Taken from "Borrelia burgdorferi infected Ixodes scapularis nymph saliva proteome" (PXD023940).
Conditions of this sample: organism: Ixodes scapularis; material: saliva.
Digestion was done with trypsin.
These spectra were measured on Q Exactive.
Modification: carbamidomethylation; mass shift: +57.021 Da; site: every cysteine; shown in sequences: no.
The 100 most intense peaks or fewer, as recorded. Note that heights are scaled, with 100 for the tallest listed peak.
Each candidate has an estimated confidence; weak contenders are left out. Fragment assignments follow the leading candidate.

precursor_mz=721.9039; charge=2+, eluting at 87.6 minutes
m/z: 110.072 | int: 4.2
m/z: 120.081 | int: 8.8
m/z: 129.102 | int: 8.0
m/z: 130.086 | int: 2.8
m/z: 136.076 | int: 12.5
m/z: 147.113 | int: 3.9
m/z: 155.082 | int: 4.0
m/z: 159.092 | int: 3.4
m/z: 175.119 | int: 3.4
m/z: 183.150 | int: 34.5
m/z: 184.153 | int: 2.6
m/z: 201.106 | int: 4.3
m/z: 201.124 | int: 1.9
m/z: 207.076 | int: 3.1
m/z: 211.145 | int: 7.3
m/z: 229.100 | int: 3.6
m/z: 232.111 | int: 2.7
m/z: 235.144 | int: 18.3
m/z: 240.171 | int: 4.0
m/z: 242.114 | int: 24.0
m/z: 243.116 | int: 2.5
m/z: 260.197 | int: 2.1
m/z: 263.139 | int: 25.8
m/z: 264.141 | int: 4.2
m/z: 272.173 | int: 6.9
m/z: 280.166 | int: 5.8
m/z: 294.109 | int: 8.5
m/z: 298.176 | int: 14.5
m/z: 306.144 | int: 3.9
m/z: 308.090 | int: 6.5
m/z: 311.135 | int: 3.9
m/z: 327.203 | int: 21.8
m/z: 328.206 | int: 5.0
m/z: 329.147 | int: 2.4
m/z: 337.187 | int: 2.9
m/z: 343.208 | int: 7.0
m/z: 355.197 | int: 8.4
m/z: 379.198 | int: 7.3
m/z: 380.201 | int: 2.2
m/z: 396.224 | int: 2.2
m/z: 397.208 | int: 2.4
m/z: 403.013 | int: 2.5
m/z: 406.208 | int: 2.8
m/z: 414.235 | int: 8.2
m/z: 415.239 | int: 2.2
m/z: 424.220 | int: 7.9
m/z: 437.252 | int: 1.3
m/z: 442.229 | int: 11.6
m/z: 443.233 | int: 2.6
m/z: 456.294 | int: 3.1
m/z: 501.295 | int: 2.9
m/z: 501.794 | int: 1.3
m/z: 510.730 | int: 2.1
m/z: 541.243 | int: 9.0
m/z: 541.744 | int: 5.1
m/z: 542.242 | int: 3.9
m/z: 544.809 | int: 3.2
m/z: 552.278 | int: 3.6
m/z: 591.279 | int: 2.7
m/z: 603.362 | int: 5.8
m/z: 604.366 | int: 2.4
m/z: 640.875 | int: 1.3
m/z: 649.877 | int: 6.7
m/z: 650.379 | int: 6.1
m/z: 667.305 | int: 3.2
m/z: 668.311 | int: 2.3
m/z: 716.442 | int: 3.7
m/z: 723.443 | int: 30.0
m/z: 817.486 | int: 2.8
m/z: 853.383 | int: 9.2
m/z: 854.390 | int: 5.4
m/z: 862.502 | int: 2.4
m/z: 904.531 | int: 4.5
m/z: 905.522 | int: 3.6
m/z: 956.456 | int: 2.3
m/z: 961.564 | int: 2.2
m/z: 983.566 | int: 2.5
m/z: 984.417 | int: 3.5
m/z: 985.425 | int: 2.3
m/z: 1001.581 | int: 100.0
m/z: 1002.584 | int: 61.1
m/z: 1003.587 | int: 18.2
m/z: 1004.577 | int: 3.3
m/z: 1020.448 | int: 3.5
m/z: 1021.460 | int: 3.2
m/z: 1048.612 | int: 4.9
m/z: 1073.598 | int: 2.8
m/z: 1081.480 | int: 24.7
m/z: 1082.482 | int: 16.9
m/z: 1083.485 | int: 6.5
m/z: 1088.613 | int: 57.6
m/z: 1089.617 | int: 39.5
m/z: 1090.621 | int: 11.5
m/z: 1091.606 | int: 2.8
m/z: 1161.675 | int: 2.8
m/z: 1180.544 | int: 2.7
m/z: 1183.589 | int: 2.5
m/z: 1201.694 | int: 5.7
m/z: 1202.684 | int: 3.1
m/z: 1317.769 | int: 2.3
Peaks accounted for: 175.119 [y1 +R], 272.173 [y2 +P], 343.208 [y3 +A], 456.294 [y4 +L], 603.362 [y5 +F], 716.442 [y6 +L], 817.486 [y7 +T], 904.531 [y8 +S], 1001.581 [y9 +P], 501.295 [y9^2+], 1088.613 [y10 +S], 544.809 [y10^2+], 1201.694 [y11 +I], 649.877 [y12^2+ +P], 242.114 [b3 +SGP], 355.197 [b4 +I], 442.229 [b5 +S], 983.566 [y9-18], 640.875 [y12-18^2+], 337.187 [b4-18], 424.220 [b5-18], 327.203 [a4], 414.235 [a5], 155.082 [int(GP)], 183.150 [int(PI-28)], 201.124 [int(IS)], 211.145 [int(PI)], 280.166 [int(PIS-18)], 298.176 [int(PIS)], 120.081 [immonium F], 184.153 [int(PI-28) isotope], 243.116 [b3 isotope], 328.206 [a4 isotope], 415.239 [a5 isotope], 443.233 [b5 isotope], 501.794 [y9^2+ isotope], 604.366 [y5 isotope], 650.379 [y12^2+ isotope], 1002.584 [y9 isotope], 1003.587 [y9 2nd isotope], 1089.617 [y10 isotope], 1090.621 [y10 2nd isotope]
Proposed sequence: SGPISPSTLFLAPR, firm
Modified residues: none
Calculated mass: 1441.7929 Da
Precursor mass error: +0.2 ppm
Cleavages seen: 12 of 13
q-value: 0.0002
From protein: Proteophosphoglycan, putative (8025798, B7P7K2)
Protein positions: 78-91
Organism: Ixodes scapularis
Observed mass: 1441.793 Da
Order taken from the database: S1-G2